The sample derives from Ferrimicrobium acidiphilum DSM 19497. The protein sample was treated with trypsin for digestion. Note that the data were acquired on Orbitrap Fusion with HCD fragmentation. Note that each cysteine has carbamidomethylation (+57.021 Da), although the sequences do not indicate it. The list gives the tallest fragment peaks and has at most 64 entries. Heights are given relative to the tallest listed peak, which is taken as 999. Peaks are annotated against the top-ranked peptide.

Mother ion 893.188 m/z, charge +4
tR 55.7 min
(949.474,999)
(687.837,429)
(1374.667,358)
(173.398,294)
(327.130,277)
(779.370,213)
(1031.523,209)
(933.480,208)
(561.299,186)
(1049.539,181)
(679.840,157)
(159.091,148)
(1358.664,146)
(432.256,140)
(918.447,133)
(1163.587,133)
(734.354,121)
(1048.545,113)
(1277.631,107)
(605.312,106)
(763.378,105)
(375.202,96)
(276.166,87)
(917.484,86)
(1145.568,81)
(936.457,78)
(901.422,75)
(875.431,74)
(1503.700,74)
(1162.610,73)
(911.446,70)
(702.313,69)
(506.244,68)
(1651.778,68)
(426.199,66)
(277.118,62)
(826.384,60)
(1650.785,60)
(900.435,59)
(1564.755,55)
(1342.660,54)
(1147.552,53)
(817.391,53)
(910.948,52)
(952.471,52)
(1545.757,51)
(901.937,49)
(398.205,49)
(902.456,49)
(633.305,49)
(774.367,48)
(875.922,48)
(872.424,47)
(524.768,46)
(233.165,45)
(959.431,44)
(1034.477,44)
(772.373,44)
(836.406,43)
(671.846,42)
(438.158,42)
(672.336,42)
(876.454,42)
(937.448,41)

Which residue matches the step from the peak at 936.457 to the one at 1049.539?
Taking the difference yields 113.082, in agreement with leucine or isoleucine (L/I), residue mass 113.084.

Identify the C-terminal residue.
The residue is arginine (R).

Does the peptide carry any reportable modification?
Yes, dioxidation on W26.

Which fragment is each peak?
* 276.166 = y2 +TR
* 432.256 = y4 +GV
* 561.299 = y5 +E
* 779.370 = y6 +W[+31.9898]
* 949.474 = y8 +GL
* 1048.545 = y9 +V
* 524.768 = y9^2
* 1163.587 = y10 +D
* 1374.667 = y12 +PN
* 687.837 = y12^2
* 1503.700 = y13 +E
* 1650.785 = y14 +F
* 875.431 = y15^2 +V
* 910.948 = y16^2 +A
* 375.202 = b3 +LFN
* 506.244 = b4 +M
* 605.312 = b5 +V
* 734.354 = b6 +E
* 936.457 = b8 +TT
* 1049.539 = b9 +I
* 1162.610 = b10 +L
* 1277.631 = b11 +D
* 1145.568 = y10-H2O
* 901.937 = y16-H2O^2
* 817.391 = b7-H2O
* 918.447 = b8-H2O
* 1031.523 = b9-H2O
* 1545.757 = b14-H2O
* 233.165 = a2
* 277.118 = int(FE)
* 327.130 = int(PND)
* 426.199 = int(PNDV)
* 159.091 = imm(W)
* 911.446 = y16^2 iso1
* 1651.778 = y14 iso1

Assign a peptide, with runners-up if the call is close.
LFNMVETTILDGTQWAVFEPNDVGLW[+31.9898]EGVTR 90%

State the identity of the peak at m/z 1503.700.
mz=1503.700; ion=y13; description=the last 13 residues (EPNDVGLWEGVTR), charge 1+

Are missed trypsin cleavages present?
None.